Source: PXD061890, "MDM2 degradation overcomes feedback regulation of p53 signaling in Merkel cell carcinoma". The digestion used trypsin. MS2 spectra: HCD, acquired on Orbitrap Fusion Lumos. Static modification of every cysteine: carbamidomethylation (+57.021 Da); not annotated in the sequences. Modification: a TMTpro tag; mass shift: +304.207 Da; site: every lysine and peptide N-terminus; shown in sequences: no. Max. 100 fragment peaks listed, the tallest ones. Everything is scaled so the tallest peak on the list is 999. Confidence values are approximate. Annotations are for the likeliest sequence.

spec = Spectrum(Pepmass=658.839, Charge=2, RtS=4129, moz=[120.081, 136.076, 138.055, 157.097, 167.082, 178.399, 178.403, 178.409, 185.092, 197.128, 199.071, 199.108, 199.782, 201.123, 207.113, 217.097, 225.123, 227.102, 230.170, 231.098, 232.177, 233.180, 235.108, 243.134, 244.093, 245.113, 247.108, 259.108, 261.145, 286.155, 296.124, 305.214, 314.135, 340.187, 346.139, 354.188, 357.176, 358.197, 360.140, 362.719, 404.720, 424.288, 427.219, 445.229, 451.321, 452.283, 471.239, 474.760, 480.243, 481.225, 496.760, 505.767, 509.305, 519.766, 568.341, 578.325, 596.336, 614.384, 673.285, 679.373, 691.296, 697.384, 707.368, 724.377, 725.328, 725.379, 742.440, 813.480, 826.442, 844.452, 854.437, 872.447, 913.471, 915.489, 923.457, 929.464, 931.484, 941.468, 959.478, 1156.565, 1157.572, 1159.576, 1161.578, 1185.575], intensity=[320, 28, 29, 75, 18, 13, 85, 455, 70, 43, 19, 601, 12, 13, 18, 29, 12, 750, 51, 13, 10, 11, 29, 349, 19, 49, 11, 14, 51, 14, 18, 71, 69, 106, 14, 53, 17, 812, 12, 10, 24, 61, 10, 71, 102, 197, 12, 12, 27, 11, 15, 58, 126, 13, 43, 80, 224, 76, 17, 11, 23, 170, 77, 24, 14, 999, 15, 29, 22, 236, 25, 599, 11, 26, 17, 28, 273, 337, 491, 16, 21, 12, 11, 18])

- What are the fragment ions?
  m/z 261.15: y2 +EL
m/z 358.20: y3 +P
m/z 445.23: y4 +S
m/z 452.28: b1 +F
m/z 509.31: b2 +G
m/z 596.34: b3 +S
m/z 725.38: b4 +E
m/z 872.45: b5 +F
m/z 959.48: b6 +S
m/z 1185.58: b8 +PE
m/z 243.13: y2-H2O
m/z 340.19: y3-H2O
m/z 427.22: y4-H2O
m/z 578.33: b3-H2O
m/z 707.37: b4-H2O
m/z 854.44: b5-H2O
m/z 941.47: b6-H2O
m/z 424.29: a1
m/z 568.34: a3
m/z 697.38: a4
m/z 844.45: a5
m/z 931.48: a6
m/z 1157.57: a8
m/z 157.10: internal-SP-CO
m/z 167.08: internal-SP-H2O
m/z 185.09: internal-SP
m/z 199.11: internal-PE-CO
m/z 207.11: internal-FS-CO
m/z 217.10: internal-FS-H2O
m/z 227.10: internal-PE
m/z 235.11: internal-FS
m/z 296.12: internal-SPE-H2O
m/z 314.14: internal-SPE
m/z 120.08: imm F
m/z 305.21: tag ion

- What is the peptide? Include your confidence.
  FGSEFSPEL
Probability correct: 99%

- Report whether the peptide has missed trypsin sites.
  No missed sites.

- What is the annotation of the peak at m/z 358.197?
  The peak at m/z 358.197 comes from y3, that is, the last 3 residues (PEL), charge 1+.

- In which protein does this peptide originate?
  Hemoglobin fetal subunit beta (P02081, Bos taurus), residues 117 to 125.

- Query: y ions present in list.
  y2, y3 and y4.